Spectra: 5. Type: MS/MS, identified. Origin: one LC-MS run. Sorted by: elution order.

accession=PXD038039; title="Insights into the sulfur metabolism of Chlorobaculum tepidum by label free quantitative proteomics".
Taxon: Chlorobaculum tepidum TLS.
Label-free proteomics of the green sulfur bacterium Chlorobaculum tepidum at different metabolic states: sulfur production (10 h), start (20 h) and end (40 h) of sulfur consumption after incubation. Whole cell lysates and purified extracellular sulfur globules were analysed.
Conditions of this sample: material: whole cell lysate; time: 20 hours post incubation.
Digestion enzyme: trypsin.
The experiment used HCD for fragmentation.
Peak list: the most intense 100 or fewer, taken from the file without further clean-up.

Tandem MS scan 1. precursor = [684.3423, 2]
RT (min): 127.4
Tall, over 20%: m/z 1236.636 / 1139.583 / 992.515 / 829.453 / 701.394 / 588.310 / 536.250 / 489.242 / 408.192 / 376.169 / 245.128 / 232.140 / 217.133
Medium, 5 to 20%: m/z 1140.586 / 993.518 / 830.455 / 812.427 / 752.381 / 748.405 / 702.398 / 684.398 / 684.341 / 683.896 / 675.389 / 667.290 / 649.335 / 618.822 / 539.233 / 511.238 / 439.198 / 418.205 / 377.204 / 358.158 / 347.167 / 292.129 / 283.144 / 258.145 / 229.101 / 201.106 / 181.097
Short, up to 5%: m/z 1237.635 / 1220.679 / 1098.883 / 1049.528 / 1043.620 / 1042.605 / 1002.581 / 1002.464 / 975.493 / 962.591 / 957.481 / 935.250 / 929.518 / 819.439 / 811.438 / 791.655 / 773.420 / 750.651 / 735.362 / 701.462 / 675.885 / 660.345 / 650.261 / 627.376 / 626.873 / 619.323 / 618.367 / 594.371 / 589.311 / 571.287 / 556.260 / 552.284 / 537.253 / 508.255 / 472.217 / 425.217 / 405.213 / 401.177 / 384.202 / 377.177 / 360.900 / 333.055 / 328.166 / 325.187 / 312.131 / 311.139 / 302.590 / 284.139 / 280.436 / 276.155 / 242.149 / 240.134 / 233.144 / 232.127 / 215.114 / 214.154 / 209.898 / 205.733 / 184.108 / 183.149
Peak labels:
ion	m/z
a2	201.11
internal QI-CO	214.15
y2-NH3	215.11
internal PF-CO	217.13
b2	229.10
y2	232.14
y2 13C	233.14
internal QI	242.15
internal PF	245.13
internal FY-CO	283.14
internal YQ	292.13
internal FY	311.14
y3	347.17
b3-H2O	358.16
b3	376.17
b3 13C	377.18
y4-NH3	401.18
internal YQI	405.21
internal PFY	408.19
y4	418.21
internal FYQ	439.20
y5-NH3	472.22
y5	489.24
a4	511.24
internal PFYQ	536.25
internal PFYQ 13C	537.25
b4	539.23
internal FYQI	552.28
y6-NH3	571.29
y6	588.31
y6 13C	589.31
y11++	618.82
y11++ 13C	619.32
internal PFYQI	649.34
b5-NH3	650.26
b5	667.29
prec++	684.34
y7	701.39
y7 13C	702.40
internal PFYQIV	748.41
y8-H2O	811.44
y8-NH3	812.43
y8	829.45
y8 13C	830.46
y9-NH3	975.49
y9	992.52
y9 13C	993.52
y10	1139.58
y10 13C	1140.59
y11	1236.64
y11 13C	1237.64
Interpretation: MPFYQIVAADGR (prob. 99%)
Modifications: none; Calculated mass: 1366.6704 Da; Bond coverage: 10 of 11; Organism: Chlorobaculum tepidum

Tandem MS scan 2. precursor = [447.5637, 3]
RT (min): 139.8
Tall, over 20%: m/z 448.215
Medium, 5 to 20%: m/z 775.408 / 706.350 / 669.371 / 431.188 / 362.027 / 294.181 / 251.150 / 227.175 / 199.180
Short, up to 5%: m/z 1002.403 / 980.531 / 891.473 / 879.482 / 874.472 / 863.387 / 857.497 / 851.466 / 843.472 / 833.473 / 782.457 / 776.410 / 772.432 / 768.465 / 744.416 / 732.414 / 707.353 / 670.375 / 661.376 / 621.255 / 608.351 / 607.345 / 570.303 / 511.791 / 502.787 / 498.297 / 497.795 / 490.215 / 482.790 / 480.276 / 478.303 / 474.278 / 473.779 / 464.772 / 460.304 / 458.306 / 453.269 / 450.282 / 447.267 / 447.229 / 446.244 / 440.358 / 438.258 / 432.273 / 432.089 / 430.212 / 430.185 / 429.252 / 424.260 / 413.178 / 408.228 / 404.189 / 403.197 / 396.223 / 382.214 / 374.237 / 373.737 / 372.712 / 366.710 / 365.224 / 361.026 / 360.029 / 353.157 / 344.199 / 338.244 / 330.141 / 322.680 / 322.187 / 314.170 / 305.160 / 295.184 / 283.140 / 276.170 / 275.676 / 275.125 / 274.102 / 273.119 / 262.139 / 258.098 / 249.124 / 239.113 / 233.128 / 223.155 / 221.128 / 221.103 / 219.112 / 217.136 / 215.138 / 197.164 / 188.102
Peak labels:
ion	m/z
a2	188.10
y2-H2O	276.17
y2	294.18
y2 13C	295.18
b3	353.16
y4	478.30
b4	490.22
y5	607.35
y5 13C	608.35
b5	621.26
y7	851.47
b7	863.39
Interpretation: NTHHMIEALFK (prob. 90%)
Modifications: none; Calculated mass: 1339.6707 Da; Bond coverage: 6 of 10; Organism: Chlorobaculum tepidum

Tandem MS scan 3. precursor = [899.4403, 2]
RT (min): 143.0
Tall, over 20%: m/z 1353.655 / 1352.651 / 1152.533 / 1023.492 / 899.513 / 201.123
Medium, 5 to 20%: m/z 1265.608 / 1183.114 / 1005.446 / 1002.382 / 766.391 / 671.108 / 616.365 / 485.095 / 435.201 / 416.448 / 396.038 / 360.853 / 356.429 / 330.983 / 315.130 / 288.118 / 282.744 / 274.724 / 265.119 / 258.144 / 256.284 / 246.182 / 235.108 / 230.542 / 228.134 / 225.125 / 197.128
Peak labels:
ion	m/z
b4-H2O	315.13
y3	435.20
y6	766.39
y8	1023.49
y9	1152.53
y10	1265.61
y11	1352.65
y11 13C	1353.66
Interpretation: SSASLSLEEQFALMER (prob. 90%)
Modifications: none; Calculated mass: 1796.8615 Da; Bond coverage: 6 of 15; Organism: Chlorobaculum tepidum

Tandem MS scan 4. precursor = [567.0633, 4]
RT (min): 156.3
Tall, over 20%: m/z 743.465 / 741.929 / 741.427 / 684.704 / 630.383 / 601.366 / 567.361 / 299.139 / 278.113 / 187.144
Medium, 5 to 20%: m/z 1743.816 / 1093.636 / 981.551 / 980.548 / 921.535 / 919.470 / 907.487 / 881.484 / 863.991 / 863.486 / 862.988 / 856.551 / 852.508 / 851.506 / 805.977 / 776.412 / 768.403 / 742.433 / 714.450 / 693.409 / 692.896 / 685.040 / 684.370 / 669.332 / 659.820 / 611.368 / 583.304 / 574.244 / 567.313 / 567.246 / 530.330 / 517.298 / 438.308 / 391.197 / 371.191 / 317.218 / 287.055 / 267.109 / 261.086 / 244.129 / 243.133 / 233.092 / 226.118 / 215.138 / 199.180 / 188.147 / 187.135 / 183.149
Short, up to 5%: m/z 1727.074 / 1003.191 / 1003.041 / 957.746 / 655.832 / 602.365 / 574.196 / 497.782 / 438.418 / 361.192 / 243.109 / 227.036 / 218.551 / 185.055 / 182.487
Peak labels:
ion	m/z
a2	187.14
a2 13C	188.15
b2	215.14
internal IE	243.13
internal DK	244.13
internal EH	267.11
y4	530.33
y5	601.37
y5 13C	602.37
y10++	611.37
y16+++	684.37
y16+++ 13C	684.70
y16+++ 13C2	685.04
y11++	692.90
y6	714.45
y12++	741.43
y12++ 13C	741.93
y12++ 13C2	742.43
internal PYKIEH	768.40
y7	851.51
y7 13C	852.51
y14++	862.99
y14++ 13C	863.49
y14++ 13C2	863.99
y8	980.55
y8 13C	981.55
y9	1093.64
Interpretation: TIYYDKPYKIEHIAELLR (prob. 99%)
Modifications: none; Calculated mass: 2264.2205 Da; Bond coverage: 11 of 17; Organism: Chlorobaculum tepidum

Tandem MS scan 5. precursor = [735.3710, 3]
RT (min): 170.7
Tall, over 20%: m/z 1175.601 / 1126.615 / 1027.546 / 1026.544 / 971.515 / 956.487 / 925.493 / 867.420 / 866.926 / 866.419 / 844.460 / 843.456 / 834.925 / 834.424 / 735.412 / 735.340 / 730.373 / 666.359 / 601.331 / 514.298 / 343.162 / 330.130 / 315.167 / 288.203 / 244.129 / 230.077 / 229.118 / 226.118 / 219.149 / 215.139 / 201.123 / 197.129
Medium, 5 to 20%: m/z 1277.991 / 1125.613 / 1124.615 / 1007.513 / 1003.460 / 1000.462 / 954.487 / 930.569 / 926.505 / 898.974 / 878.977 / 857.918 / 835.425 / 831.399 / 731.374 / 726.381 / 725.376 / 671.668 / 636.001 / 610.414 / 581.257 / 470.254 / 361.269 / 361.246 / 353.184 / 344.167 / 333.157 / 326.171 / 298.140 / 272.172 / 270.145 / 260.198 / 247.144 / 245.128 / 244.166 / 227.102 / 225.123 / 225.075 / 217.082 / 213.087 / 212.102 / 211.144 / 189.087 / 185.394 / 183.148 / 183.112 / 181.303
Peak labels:
ion	m/z
b2	189.09
b3-H2O	270.15
y2	288.20
internal VDD	330.13
internal GFQ	333.16
y4	514.30
y5	601.33
y6	730.37
y6 13C	731.37
y7	843.46
y7 13C	844.46
y8-NH3	954.49
y8	971.52
y10	1175.60
Interpretation: STVDDVVELAGFQLESPELR (prob. 90%)
Modifications: none; Calculated mass: 2203.1008 Da; Bond coverage: 8 of 19; Organism: Chlorobaculum tepidum